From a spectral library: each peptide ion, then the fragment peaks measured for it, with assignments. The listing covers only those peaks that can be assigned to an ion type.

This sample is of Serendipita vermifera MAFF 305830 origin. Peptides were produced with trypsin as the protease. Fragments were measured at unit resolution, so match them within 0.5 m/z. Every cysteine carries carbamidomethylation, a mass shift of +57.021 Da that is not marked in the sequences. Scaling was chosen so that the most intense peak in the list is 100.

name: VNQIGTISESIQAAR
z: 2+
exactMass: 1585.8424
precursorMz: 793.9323
mz: [317.30, 445.32, 455.29, 558.52, 596.49, 645.48, 708.55, 726.44, 727.37, 774.52, 785.00, 861.49, 862.58, 924.54, 942.59, 974.57, 1075.62, 1076.47, 1132.67, 1133.60, 1270.79, 1324.61, 1412.77]
ab: [15, 6, 11, 14, 7, 27, 19, 21, 12, 27, 72, 100, 22, 6, 9, 17, 14, 8, 59, 16, 7, 6, 10]
annotation: ["y3", "y4", "b4", "y5", "b6-NH3", "y6", "b7-H2O", "b7", "b7 M+1", "y7", "prec-H2O(2+)", "y8", "y8 M+1", "b9-H2O", "b9", "y9", "y10", "y10 M+1", "y11", "y11 M+1", "b12", "b13-NH3", "b14"]
Confidence: 99%

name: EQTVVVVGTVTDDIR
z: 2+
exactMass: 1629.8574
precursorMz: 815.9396
mz: [440.25, 539.35, 619.51, 638.47, 656.35, 687.51, 718.52, 737.43, 801.42, 807.06, 858.38, 876.39, 877.43, 975.38, 976.45, 1074.48, 1173.64, 1325.75, 1373.93, 1456.68]
ab: [9, 26, 39, 19, 26, 14, 23, 13, 8, 22, 20, 100, 12, 43, 11, 52, 38, 11, 10, 20]
annotation: ["b4-H2O", "b5-H2O", "y5", "b6-H2O", "b6", "y13(2+)", "y6", "b7-H2O", "y7-H2O", "prec-H2O(2+)", "y8-H2O", "y8", "y8 M+1", "y9", "y9 M+1", "y10", "y11", "b13-H2O", "y13", "b14"]
Confidence: 99%